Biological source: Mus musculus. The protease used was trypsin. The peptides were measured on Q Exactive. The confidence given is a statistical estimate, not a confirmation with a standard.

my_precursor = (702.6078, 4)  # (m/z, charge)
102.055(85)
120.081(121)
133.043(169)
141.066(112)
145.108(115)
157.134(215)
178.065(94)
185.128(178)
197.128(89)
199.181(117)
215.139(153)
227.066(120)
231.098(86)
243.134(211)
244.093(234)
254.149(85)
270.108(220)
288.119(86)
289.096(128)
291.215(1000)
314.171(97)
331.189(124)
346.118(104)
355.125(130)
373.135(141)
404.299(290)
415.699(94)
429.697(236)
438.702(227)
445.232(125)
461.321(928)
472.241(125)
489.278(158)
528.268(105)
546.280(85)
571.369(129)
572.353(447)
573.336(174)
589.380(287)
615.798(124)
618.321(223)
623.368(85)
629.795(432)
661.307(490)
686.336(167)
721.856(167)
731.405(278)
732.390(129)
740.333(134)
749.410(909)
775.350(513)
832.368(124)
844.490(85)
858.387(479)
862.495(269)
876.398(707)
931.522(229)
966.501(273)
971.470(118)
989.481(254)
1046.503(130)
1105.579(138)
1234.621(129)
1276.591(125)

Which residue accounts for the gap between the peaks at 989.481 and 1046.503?
With a residue mass of 57.021, glycine (G) matches the gap of 57.022.

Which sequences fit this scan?
1. [iTRAQ4plex]-WNTDNTLGTEIAIEDQIC[Carbamidomethyl]QGLK[iTRAQ4plex] - secure

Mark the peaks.
m/z 102.06: imm. E
m/z 133.04: imm. C(cam)
m/z 145.11: intact tag
m/z 157.13: int(IA-CO)
m/z 185.13: int(IA)
m/z 197.13: int(TL-H2O)
m/z 215.14: int(TL)
m/z 231.10: int(TE)
m/z 243.13: int(EI)
m/z 244.09: int(DQ)
m/z 270.11: int(GTE-H2O)
m/z 288.12: int(GTE)
m/z 289.10: int(C[Carbamidomethyl]Q)
m/z 291.22: y1
m/z 314.17: int(EIA)
m/z 331.19: b1
m/z 346.12: int(C[Carbamidomethyl]QG)
m/z 355.13: int(EDQ-H2O)
m/z 373.14: int(EDQ)
m/z 404.30: y2
m/z 445.23: b2
m/z 461.32: y3
m/z 528.27: b3-H2O
m/z 546.28: b3
m/z 571.37: y4-H2O
m/z 572.35: y4-NH3
m/z 589.38: y4
m/z 661.31: b4
m/z 732.39: y5-NH3
m/z 749.41: y5
m/z 775.35: b5
m/z 858.39: b6-H2O
m/z 862.50: y6
m/z 876.40: b6
m/z 971.47: b7-H2O
m/z 989.48: b7
m/z 1046.50: b8
m/z 1105.58: y8
m/z 1234.62: y9
m/z 1276.59: b10

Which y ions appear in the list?
y1, y2, y3, y4, y5, y6, y8 and y9.

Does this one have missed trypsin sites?
Zero.

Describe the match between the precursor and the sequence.
Computed m/z 702.6085, giving -1.1 ppm error.